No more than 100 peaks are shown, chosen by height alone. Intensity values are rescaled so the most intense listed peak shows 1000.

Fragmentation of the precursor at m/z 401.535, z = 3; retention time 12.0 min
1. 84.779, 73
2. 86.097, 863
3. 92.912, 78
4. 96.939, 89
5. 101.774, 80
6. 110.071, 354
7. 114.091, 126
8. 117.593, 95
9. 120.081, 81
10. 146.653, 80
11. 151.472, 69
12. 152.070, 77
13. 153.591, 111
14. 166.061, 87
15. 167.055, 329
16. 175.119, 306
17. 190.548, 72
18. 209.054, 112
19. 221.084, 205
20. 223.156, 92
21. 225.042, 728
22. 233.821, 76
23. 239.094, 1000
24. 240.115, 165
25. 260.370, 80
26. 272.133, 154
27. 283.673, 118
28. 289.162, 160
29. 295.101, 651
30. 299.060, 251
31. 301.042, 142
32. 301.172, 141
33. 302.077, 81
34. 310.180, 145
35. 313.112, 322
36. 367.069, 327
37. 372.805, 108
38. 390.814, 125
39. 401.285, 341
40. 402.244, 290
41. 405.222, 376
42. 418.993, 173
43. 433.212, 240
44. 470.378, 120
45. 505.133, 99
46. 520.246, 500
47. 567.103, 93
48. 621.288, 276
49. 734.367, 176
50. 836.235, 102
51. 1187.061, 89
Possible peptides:
1) M[+15.9949]AIHLTSGSNR (prob. 0.99)
PTMs: oxidation on M1 | Formula: C48H83N17O17S | Calculated mass: 1201.5874 Da | Matched intensity: 31% | From protein: HTH cro/C1-type domain-containing protein (NITMOv2_1377, A0A0K2GAA3)
Marked peaks:
86.097	L/I immonium
110.071	H immonium
175.119	y1
272.133	y2-17
289.162	y2
405.222	b4-64
433.212	y4
520.246	y5
621.288	y6
734.367	y7

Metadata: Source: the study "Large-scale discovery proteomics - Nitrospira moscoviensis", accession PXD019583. Source organism: Nitrospira moscoviensis. Sample conditions: run type: fraction series; strain: M-1; genome: NZ_CP011801.1; material: cells; medium: NOB mineral salts medium with nitrite; setting: membrane bioreactor, steady state; extract: soluble protein fraction, high pH reversed-phase fractionated; fraction: high pH fraction 5. Proteins were subjected to digestion with trypsin. Tandem mass spectra were obtained on Q Exactive.